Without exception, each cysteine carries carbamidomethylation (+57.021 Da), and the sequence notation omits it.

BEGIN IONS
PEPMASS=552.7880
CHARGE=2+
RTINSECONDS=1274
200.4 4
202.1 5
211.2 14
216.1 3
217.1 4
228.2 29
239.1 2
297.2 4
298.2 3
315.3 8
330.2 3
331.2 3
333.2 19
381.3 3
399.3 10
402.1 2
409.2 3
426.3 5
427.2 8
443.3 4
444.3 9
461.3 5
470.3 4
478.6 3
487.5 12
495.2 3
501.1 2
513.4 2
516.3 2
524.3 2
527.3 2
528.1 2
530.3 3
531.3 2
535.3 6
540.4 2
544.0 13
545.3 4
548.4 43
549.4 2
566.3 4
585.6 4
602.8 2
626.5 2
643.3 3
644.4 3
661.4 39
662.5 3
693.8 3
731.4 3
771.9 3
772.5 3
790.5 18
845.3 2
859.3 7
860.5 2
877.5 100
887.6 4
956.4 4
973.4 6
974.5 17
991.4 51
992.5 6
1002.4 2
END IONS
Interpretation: INSEISQWK 99%
Monoisotopic mass: 1103.5611 Da
Bonds covered: 7 of 8
Protein match: Myosin-1 (myo-1, P02567)
Residues: 1371-1379
Taxon: Caenorhabditis elegans
Order not fixed by the main ion series: W8-K9
Labelled peaks: 211.2 is b2-17; 228.2 is b2; 297.2 is b3-18; 333.2 is y2; 426.3 is b4-18; 427.2 is b4-17; 443.3 is y3-18; 444.3 is b4; 461.3 is y3; 487.5 is y8-18^2+; 530.3 is y4-18; 544.0 is parent-18^2+; 548.4 is y4; 549.4 is y4 13C; 643.3 is y5-18; 661.4 is y5; 662.5 is y5 13C; 790.5 is y6; 877.5 is y7; 974.5 is y8-17; 991.4 is y8; 992.5 is y8 13C

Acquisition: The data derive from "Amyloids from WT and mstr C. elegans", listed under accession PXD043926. Source organism: Caenorhabditis elegans. Conditions of this sample: strain: N2; genotype: wild type; material: whole worms; time: young adult; extract: amyloid enrichment (water-recovered, NaCl-precipitated insoluble fraction). The enzyme used for digestion was trypsin. Instrument: Orbitrap Fusion Lumos (fragmentation by HCD). Fragment masses are of low resolution, good to about 0.5 m/z.